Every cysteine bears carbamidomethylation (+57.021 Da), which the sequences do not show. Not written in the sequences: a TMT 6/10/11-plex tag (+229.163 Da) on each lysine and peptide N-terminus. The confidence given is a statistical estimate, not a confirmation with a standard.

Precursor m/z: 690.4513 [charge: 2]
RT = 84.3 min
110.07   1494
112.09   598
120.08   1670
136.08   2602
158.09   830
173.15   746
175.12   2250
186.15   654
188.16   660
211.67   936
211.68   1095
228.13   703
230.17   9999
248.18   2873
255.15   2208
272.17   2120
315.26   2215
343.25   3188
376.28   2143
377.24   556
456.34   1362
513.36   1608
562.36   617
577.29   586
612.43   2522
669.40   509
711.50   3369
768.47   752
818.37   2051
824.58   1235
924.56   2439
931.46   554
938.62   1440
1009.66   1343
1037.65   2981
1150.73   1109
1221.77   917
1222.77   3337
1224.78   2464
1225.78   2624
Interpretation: LLGVVLNAVPR
Confidence in the match: 0.99
Mods: only the fixed ones
Monoisotopic mass: 1378.8863 Da
Error: +1.3 ppm
Explained intensity: 60%
Protein match: DRTGG domain-containing protein (Synpcc7942_0863, Q31PX6)
Observed mass: 1378.888 Da
Residues whose order the peaks leave open: none
Interpreted peaks:
175.12 y1
272.17 y2
669.40 y6
768.47 y7
924.56 y9
1037.65 y10
343.25 b1
456.34 b2
513.36 b3
612.43 b4
711.50 b5
824.58 b6
938.62 b7
1009.66 b8
158.09 y1-NH3
255.15 y2-NH3
315.26 a1
228.13 LN internal
112.09 imm. R-NH3
230.17 cleaved tag

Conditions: The biological source of the sample is Synechococcus elongatus PCC 7942 = FACHB-805. Experimental condition: strain: PCC 7942; method: TMT labelling, nanoLC-MS/MS Q Exactive HF-X, HCD DDA; mixed conditions: uninduced, 2 h induced, 4 h induced degron system (3 replicates each). Cleaved with trypsin.